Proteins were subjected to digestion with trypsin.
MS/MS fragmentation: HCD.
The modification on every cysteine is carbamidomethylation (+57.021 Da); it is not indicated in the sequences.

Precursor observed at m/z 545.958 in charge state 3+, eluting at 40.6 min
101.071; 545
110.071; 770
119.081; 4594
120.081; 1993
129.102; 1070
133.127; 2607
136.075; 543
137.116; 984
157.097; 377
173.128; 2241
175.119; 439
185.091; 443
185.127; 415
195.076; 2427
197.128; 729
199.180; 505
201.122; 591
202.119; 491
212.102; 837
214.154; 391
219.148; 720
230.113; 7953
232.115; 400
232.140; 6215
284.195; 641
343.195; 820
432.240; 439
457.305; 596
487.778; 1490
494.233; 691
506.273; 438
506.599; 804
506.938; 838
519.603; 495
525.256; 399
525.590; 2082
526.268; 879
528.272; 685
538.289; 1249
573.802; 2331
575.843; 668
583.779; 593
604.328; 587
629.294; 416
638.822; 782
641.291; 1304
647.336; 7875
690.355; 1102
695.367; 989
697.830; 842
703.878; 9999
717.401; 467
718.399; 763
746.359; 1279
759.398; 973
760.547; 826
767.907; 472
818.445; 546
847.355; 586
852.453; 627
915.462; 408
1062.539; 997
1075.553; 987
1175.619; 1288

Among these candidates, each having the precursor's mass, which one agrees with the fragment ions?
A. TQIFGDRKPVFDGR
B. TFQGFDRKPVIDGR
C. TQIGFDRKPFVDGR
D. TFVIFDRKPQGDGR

Option A. Matched fragment ions of the b and y series: 12 for A, 3 for B, 10 for C and 4 for D.

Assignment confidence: 99%
What each peak is: y12^2 = 703.878, b2 = 230.113, y11^2 = 647.336, y2 = 232.140, y10^2 = 573.802, imm. F = 120.081, y8^2 = 487.778, y6 = 690.355, y12-NH3^2 = 695.367, y13-NH3^2 = 759.398, b2-H2O = 212.102, b3 = 343.195, y11-NH3^2 = 638.822, internal-PV = 197.128, y4 = 494.233, y7 = 818.445, imm. Q = 101.071, a2 = 202.119, y13^2 = 767.907, y1 = 175.119